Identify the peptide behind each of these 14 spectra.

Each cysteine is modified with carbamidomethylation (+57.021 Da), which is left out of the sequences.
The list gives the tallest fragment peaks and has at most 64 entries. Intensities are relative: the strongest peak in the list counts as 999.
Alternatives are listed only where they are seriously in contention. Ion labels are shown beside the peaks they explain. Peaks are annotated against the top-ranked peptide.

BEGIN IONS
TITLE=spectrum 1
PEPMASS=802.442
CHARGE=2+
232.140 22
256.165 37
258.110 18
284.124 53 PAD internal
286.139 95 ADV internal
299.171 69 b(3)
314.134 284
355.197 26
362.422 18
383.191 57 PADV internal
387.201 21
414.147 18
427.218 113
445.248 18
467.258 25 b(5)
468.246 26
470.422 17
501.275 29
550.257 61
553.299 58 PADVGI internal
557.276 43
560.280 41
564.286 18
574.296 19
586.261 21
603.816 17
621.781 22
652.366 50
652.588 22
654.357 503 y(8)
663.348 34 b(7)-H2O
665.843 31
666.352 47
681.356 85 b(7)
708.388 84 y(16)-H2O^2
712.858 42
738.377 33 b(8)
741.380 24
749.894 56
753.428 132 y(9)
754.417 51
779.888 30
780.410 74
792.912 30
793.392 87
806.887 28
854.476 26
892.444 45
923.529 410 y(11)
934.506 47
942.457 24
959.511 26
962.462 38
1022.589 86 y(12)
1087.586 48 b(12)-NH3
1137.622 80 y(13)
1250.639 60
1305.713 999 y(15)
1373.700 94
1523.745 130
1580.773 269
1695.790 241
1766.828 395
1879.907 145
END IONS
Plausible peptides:
1) GLQPADVGIVPGAAGGPK (strong, 90%)

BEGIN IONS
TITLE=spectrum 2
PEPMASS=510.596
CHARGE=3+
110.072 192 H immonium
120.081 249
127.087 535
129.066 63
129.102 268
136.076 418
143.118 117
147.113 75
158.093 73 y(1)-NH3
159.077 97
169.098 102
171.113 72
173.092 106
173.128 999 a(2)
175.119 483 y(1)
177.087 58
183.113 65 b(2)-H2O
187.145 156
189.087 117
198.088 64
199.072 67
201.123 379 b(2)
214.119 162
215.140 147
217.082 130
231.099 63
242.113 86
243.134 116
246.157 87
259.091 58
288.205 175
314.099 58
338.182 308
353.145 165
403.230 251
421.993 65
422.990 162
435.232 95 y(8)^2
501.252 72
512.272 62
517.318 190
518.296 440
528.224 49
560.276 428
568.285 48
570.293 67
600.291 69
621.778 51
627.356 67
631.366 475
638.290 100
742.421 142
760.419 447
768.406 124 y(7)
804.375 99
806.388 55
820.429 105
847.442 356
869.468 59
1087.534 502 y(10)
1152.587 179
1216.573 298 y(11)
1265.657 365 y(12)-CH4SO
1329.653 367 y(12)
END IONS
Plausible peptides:
1) SLIEAM[+15.9949]THAGIQSR (strong, 90%)

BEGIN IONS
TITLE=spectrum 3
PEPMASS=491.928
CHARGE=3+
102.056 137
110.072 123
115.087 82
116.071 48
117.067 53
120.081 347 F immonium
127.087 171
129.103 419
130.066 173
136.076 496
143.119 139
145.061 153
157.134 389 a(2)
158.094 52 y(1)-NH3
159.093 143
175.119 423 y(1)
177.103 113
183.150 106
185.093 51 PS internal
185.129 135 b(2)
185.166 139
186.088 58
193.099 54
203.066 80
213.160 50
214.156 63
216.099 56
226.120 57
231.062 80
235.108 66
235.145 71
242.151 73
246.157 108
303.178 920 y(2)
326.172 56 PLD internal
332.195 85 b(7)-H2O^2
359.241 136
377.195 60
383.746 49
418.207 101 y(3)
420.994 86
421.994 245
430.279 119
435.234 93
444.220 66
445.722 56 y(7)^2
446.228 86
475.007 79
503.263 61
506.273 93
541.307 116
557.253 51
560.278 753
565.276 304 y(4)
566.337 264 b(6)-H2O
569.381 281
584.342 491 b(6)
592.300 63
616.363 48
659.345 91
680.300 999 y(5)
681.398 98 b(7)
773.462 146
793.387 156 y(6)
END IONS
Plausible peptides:
1) ALKPSSPLDFDQR (very strong, 99%)

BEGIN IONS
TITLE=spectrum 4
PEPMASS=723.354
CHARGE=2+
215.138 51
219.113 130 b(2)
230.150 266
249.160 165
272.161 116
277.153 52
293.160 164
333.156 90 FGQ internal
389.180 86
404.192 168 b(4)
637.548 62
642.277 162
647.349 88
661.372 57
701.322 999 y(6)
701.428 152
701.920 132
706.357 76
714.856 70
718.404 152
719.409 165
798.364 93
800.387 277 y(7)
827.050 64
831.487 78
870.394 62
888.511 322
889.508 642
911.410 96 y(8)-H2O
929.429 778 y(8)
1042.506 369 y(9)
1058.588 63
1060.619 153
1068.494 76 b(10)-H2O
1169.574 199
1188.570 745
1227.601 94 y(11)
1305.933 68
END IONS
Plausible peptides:
1) AFGQIEVPDENAR (strong, 90%)

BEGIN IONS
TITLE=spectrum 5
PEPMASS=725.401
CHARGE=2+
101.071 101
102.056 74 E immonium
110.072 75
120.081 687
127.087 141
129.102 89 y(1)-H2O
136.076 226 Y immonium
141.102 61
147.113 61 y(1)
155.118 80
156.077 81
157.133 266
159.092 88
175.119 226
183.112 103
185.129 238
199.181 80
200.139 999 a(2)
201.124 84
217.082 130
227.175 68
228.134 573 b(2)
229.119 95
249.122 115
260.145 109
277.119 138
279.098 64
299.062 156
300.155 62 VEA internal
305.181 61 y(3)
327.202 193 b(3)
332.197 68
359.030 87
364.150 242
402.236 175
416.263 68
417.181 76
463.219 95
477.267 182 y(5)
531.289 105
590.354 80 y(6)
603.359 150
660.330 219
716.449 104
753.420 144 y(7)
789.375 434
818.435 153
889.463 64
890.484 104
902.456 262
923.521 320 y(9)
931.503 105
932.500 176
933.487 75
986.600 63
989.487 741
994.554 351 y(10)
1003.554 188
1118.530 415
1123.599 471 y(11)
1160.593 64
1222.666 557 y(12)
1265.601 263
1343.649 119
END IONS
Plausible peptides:
1) NIVEAGLYITAGTK (very strong, 99%)

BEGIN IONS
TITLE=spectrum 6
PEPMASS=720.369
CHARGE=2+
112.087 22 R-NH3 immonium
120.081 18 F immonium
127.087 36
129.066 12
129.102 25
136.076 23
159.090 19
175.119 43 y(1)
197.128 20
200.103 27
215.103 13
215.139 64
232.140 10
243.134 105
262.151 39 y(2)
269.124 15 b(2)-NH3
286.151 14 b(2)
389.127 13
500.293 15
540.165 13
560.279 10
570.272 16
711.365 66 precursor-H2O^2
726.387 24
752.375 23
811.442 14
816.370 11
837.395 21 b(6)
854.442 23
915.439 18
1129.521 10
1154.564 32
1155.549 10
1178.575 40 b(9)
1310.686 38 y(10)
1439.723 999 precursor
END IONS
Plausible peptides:
1) ERFEQFLVESR (very strong, 99%)

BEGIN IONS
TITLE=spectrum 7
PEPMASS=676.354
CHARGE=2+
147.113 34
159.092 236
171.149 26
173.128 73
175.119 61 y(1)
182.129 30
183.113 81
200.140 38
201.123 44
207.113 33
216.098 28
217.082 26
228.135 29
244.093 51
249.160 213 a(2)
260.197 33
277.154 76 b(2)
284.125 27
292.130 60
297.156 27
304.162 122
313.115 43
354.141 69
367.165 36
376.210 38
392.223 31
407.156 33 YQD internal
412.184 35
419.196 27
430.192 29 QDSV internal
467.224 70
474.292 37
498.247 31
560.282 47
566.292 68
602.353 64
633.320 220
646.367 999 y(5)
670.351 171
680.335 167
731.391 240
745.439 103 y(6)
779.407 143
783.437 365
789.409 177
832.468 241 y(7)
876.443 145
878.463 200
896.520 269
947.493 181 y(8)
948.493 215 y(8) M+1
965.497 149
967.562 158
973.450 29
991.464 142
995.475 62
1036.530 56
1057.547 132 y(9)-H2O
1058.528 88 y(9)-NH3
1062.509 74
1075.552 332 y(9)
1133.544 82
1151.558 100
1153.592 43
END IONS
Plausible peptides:
1) LYQDSVPLFNR (very strong, 99%)

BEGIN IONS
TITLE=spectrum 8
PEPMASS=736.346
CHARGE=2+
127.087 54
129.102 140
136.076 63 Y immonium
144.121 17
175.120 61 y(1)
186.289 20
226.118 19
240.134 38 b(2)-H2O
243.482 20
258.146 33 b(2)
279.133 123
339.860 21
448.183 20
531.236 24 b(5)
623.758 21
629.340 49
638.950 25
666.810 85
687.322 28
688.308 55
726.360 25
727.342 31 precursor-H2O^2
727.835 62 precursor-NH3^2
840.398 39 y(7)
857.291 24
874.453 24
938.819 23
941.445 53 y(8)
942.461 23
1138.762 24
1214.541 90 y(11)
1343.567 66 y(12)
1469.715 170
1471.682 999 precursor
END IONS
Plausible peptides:
1) KEGTDTSYLACAR (strong, 90%)

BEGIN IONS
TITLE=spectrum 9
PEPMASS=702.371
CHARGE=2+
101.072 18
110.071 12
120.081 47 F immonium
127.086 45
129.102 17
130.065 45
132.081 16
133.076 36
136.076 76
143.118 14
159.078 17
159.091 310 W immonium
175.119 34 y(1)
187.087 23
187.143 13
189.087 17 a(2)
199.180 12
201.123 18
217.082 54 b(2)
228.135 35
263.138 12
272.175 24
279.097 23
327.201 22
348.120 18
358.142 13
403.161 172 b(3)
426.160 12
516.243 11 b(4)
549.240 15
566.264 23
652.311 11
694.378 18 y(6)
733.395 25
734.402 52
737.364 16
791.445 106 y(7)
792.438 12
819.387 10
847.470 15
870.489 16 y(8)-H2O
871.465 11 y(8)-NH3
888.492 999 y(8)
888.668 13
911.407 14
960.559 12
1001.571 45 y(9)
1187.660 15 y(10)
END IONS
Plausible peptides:
1) SEWLPPGFTLTR (very strong, 99%)

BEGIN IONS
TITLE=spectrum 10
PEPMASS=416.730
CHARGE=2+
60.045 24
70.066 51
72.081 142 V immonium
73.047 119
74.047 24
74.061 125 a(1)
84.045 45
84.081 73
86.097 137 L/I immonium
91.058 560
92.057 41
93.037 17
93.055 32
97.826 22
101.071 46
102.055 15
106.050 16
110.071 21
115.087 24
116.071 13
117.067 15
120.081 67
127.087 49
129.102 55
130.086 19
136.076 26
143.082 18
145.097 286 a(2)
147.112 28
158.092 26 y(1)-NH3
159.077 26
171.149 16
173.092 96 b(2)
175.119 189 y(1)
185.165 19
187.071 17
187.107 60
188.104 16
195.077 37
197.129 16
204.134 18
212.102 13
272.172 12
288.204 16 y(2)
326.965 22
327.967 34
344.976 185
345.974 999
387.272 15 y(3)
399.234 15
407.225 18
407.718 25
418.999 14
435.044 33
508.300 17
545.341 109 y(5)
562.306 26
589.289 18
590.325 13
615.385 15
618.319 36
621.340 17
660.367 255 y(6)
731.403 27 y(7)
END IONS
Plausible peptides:
1) TADGTVIR (very strong, 99%)

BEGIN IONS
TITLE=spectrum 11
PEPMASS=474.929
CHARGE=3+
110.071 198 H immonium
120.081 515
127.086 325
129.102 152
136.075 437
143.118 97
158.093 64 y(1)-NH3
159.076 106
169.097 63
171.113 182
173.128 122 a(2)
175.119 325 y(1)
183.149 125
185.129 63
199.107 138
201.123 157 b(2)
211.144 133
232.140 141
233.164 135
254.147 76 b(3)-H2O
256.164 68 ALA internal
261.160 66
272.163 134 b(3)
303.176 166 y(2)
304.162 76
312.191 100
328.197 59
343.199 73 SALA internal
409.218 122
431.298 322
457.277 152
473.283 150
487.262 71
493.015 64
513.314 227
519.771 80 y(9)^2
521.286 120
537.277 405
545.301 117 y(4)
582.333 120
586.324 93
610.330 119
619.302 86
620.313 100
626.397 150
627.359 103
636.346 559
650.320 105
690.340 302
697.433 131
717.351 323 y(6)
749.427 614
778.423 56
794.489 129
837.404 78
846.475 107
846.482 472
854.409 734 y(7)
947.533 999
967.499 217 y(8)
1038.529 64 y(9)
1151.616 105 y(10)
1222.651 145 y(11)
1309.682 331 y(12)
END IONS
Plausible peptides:
1) ISALALHGDLEQR (very strong, 99%)

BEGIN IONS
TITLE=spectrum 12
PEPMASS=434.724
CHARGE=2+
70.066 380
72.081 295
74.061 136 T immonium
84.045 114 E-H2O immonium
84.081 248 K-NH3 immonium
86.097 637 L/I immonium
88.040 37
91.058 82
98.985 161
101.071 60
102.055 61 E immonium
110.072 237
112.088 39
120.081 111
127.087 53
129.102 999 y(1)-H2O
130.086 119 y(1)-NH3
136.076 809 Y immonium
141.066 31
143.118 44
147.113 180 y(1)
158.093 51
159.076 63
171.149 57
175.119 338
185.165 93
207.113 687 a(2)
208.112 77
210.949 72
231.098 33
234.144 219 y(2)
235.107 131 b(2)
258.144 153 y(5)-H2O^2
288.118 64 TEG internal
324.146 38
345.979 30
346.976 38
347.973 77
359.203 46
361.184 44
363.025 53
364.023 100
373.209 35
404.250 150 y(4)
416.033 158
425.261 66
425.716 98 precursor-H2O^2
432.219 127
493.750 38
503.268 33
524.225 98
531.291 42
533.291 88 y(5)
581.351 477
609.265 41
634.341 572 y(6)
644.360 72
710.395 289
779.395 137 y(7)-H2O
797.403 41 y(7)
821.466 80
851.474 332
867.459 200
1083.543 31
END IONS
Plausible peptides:
1) AYTEGISK (very strong, 99%)

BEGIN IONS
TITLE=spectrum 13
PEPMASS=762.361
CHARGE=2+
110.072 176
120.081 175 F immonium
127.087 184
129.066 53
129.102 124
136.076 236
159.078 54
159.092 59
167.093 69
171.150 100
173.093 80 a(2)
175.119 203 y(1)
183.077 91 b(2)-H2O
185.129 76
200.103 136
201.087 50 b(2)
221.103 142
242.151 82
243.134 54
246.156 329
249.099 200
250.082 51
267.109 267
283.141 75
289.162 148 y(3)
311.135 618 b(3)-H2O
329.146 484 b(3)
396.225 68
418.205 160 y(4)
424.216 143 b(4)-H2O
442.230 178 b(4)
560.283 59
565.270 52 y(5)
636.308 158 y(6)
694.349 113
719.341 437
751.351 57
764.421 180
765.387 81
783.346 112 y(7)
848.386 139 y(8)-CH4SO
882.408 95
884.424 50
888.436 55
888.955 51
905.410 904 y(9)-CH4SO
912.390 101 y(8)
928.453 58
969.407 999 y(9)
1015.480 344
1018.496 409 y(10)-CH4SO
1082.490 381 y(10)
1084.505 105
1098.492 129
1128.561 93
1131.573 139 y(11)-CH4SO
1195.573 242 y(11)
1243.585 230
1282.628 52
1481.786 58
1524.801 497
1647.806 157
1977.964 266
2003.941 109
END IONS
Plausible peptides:
1) EAQLLGEM[+15.9949]AFEGGR (very strong, 99%)

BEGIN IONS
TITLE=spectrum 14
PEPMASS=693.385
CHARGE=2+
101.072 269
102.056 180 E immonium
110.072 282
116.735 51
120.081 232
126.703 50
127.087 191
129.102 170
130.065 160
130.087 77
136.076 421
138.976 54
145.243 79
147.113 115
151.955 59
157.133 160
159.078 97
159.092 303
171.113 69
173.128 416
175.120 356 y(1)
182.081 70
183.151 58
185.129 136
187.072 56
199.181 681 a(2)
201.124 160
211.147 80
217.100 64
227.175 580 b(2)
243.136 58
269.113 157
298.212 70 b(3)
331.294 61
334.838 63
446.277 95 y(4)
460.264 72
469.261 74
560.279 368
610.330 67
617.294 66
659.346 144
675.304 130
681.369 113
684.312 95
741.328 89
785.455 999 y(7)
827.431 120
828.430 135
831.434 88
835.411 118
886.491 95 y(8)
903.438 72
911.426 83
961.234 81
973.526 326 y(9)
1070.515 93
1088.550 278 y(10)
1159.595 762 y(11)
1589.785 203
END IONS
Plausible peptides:
1) LLADSTPLELASR (very strong, 99%)

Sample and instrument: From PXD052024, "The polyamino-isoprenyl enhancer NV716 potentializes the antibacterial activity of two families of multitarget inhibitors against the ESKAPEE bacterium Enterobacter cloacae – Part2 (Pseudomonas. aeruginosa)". The biological source of the sample is Pseudomonas aeruginosa BWHPSA046. Target proteins of the cyclophostin/cyclipostin analog inhibitor probe CyC32yne were captured from a total lysate of Pseudomonas aeruginosa PAO1 by click-chemistry activity-based protein profiling. Probe-treated lysate was compared with a DMSO control lysate by label-free proteomics. Digest: trypsin. Acquisition was done on Q Exactive Plus. Fragments with a clear isotope pattern were recalculated as singly charged ions.